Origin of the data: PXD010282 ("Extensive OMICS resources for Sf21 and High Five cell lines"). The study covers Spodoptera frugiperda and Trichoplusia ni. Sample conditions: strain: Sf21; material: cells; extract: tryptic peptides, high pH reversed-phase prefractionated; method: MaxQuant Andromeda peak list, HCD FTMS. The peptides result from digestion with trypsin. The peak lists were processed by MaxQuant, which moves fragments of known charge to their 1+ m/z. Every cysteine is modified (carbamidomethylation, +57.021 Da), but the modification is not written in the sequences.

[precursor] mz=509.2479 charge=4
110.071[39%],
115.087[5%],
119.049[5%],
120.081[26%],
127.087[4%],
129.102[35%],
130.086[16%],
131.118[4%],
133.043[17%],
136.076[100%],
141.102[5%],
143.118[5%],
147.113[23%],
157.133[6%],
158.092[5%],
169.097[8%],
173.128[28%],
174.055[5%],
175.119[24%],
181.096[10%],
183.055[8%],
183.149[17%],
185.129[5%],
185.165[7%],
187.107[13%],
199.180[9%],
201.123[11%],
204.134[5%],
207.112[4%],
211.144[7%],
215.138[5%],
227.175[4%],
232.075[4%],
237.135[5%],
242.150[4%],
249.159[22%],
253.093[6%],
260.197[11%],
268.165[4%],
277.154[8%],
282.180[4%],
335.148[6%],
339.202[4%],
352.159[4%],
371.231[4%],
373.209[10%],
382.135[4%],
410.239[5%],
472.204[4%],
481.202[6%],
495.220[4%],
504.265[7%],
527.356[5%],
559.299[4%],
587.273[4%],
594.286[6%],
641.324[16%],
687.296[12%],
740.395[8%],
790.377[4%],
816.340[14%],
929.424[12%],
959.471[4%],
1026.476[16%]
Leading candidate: KFPALGAYCPLESQHCR
Estimated confidence: strong, 90%
Other contenders: none close
Molecular formula: C89H136N26O25S2 | From protein: S-adenosylmethionine decarboxylase proenzyme (LOC118271757, A0A9R0ELV4) | Taxon: Spodoptera frugiperda | Precursor neutral mass: 2032.962 Da | Residues the ladder does not order: K1-C9, S13-Q14
Peak assignments: Imm-Y = 136.076 | Imm-H = 110.071 | Imm-F = 120.081 | y1 = 175.119 | Imm-C(cam) = 133.043 | y8 = 1026.476 | y6 = 816.340 | y7 = 929.424 | y5 = 687.296 | y2 = 335.148 | internal-PALGA = 410.239 | y1-NH3 = 158.092 | internal-PALG = 339.202 | y3 = 472.204 | internal-PAL = 282.180 | internal-ALG = 242.150